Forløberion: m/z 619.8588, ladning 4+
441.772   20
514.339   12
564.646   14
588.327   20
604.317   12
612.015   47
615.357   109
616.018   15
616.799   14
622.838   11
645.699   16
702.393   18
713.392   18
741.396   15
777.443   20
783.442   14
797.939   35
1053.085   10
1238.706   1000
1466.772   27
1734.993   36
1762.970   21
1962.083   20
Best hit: SGPERTIPITREEKPAVTAAPKK, probability 90%
Modifications: none
Formula: C108H186N32O34
Calculated monoisotopic mass: 2475.3809 Da
Mass error: +10.2 ppm
Intensity explained: 88%
Bond coverage: 8 of 22
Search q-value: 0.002
Observed mass: 2475.406 Da
Order not fixed by the main ion series: S1-I7, P8-E13, V17-T18, P21-K22
What each peak is: 514.34 y_5+ | 441.77 y_9++ | 741.40 b_7+ | 1466.77 b_13+ | 797.94 b_14++ | 564.65 b_15+++ | 1762.97 b_16+ | 588.33 b_16+++ | 1053.09 b_20++ | 702.39 b_20+++ | 777.44 b_22+++ | 713.39 a_7+ | 615.36 precursor-H2O++++ | 1238.71 precursor++

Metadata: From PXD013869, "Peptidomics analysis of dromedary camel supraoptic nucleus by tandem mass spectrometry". Source organism: Camelus dromedarius. Digestion: none; peptides measured without protease treatment. The instrument in this experiment was impact HD.